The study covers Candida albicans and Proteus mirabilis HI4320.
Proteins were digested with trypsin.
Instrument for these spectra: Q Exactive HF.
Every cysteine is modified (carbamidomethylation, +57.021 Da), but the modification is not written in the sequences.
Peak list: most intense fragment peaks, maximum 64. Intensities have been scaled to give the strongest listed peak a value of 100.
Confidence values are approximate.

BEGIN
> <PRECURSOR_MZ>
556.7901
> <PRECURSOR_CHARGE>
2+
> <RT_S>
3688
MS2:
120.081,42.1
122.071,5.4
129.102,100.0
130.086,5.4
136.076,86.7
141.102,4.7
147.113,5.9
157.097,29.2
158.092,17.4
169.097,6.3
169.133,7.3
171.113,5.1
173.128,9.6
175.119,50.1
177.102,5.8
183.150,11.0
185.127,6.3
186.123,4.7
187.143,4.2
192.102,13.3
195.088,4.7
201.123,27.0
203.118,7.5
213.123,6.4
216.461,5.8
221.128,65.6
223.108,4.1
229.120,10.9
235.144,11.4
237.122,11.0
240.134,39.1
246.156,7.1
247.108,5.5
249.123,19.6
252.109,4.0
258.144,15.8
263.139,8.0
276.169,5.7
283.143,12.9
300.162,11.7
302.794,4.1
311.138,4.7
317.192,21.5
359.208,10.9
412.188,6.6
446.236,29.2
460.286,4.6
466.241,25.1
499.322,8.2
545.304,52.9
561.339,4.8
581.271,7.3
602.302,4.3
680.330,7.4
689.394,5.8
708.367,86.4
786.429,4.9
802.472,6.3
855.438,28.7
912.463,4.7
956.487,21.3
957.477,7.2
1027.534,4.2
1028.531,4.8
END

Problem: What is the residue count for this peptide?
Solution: 10 amino acid residues.

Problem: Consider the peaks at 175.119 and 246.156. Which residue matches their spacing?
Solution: For a gap of 71.037, the match is alanine (A), with residue mass 71.037.

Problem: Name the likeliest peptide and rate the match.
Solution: GVTFYVEAAR
Match confidence: 99%
Next best: none found

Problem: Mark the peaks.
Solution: 120.08 F immonium | 129.10 a2 | 136.08 Y immonium | 157.10 b2 | 158.09 y1-NH3 | 173.13 int. VT-CO | 175.12 y1 | 201.12 int. VT | 221.13 int. TF-CO | 229.12 int. VE | 235.14 int. YV-CO | 240.13 b3-H2O | 246.16 y2 | 249.12 int. TF | 258.14 b3 | 263.14 int. YV | 283.14 int. FY-CO | 311.14 int. FY | 317.19 y3 | 412.19 int. TFY | 446.24 y4 | 545.30 y5 | 708.37 y6 | 855.44 y7 | 956.49 y8

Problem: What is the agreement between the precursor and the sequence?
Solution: -0.5 ppm, based on a calculated m/z of 556.7904.

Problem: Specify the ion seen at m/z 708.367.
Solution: You are looking at y6 at m/z 708.367, which corresponds to the last 6 residues (YVEAAR), charge 1+.

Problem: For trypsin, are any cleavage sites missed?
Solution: Missed sites: 0.

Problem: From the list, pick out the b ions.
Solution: b2 and b3.